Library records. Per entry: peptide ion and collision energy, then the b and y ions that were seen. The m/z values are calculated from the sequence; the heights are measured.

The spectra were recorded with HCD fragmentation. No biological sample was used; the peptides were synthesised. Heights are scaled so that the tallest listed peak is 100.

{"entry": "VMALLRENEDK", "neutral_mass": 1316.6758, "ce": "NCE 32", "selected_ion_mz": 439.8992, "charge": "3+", "productMz": [147.113, 231.116, 262.140, 302.153, 391.182, 395.688, 452.230, 505.225, 508.772, 544.291, 609.811, 634.268, 790.369, 903.453, 1016.537, 1087.574], "i": [50, 16, 49, 3, 2, 1, 10, 4, 21, 100, 54, 2, 7, 14, 8, 6], "ion": ["y1", "b2", "y2", "b3", "y3", "y6^2", "y7^2", "y4", "y8^2", "y9^2", "y10^2", "y5", "y6", "y7", "y8", "y9"]}

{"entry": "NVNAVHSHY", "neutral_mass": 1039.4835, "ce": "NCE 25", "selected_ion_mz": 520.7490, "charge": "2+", "productMz": [182.081, 214.119, 328.162, 399.199, 406.172, 414.193, 430.212, 463.728, 543.231, 635.326, 642.299, 713.337, 827.379], "i": [46, 25, 21, 17, 13, 15, 37, 15, 19, 14, 26, 26, 100], "ion": ["y1", "b2", "b3", "b4", "y3", "y7^2", "b8^2", "y8^2", "y4", "b6", "y5", "y6", "y7"]}

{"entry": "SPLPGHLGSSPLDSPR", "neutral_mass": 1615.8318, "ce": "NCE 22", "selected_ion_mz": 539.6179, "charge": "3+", "productMz": [175.119, 185.092, 298.176, 342.687, 359.204, 386.203, 423.727, 467.243, 474.231, 572.311, 583.302, 587.315, 589.309, 660.339, 684.367, 716.881, 765.407, 915.453, 933.479], "i": [9, 25, 29, 33, 10, 7, 5, 11, 17, 4, 7, 5, 5, 100, 19, 23, 4, 10, 7], "ion": ["y1", "b2", "b3", "y6^2", "y3", "y7^2", "b9^2", "b10^2", "y4", "b12^2", "y11^2", "y5", "b6", "y13^2", "y6", "y14^2", "y15^2", "y9", "b10"]}

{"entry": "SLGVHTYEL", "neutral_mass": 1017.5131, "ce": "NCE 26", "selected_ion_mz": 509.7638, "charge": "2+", "productMz": [132.102, 201.123, 258.145, 261.145, 298.164, 357.213, 379.695, 409.706, 424.208, 444.217, 466.248, 494.272, 525.255, 595.320, 662.314, 758.383, 761.383, 818.404, 887.426, 931.488], "i": [57, 46, 5, 5, 1, 1, 1, 1, 1, 8, 4, 7, 1, 9, 12, 18, 3, 100, 74, 2], "ion": ["y1", "b2", "b3", "y2", "b6^2", "b4", "b7^2", "y7^2", "y3", "b8^2", "y8^2", "b5", "y4", "b6", "y5", "b7", "y6", "y7", "b8", "y8"]}

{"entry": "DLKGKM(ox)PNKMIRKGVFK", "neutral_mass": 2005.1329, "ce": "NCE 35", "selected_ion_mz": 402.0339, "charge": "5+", "productMz": [147.113, 197.128, 229.118, 294.181, 326.869, 345.186, 357.213, 367.737, 414.235, 424.279, 439.932, 450.271, 488.944, 489.799, 542.330, 550.650, 553.847, 578.366, 593.348, 610.868, 659.395, 847.551, 978.592], "i": [100, 4, 8, 27, 6, 3, 4, 3, 9, 31, 30, 10, 5, 36, 9, 11, 15, 3, 7, 11, 17, 3, 4], "ion": ["y1", "y3^2", "b2", "y2", "y8^3", "b6^2", "b3", "y6^2", "b4", "y7^2", "y11^3", "y4", "y12^3", "y8^2", "b5", "y14^3", "y9^2", "y5", "y15^3", "y10^2", "y11^2", "y7", "y8"]}

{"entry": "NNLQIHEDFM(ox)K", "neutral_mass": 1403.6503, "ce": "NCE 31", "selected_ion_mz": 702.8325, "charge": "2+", "productMz": [147.113, 229.093, 294.148, 342.177, 411.676, 441.217, 470.236, 482.728, 556.244, 583.320, 588.790, 645.811, 685.286, 720.379, 822.345, 849.421, 935.429, 964.448, 1063.488, 1111.517, 1176.572, 1258.552], "i": [16, 100, 16, 58, 2, 21, 23, 2, 14, 8, 19, 11, 25, 8, 56, 9, 37, 19, 25, 11, 15, 5], "ion": ["y1", "b2", "y2", "b3", "y6^2", "y3", "b4", "b8^2", "y4", "b5", "y9^2", "y10^2", "y5", "b6", "y6", "b7", "y7", "b8", "y8", "b9", "y9", "b10"]}

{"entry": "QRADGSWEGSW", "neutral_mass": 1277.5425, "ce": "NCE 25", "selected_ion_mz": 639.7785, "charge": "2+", "productMz": [205.097, 285.167, 292.129, 349.151, 356.204, 465.707, 471.231, 478.193, 494.218, 528.253, 537.734, 615.284, 664.273, 801.364, 930.406, 987.428, 994.390, 1074.460], "i": [100, 5, 51, 18, 6, 12, 10, 10, 18, 7, 15, 14, 4, 33, 70, 44, 4, 76], "ion": ["y1", "b2", "y2", "y3", "b3", "b8^2", "b4", "y4", "b9^2", "b5", "b10^2", "b6", "y5", "b7", "b8", "b9", "y9", "b10"]}